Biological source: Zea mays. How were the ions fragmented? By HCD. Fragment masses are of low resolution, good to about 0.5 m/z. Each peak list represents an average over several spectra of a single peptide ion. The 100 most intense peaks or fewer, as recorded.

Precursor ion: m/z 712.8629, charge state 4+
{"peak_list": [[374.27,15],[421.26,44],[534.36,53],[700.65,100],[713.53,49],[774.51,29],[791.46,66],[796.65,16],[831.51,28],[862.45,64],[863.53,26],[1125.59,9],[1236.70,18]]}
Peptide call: KAYDRNPGLASLLVDPEFAQEIMDR (90%)
PTMs: none | Matched intensity: 74% | Bonds covered: 5 of 24
Annotated peaks: y3 421.26 | y4 534.36 | b13 2+ 700.65 | y6-NH3 774.51 | y6 791.46 | y7 862.45 | y7 iso1 863.53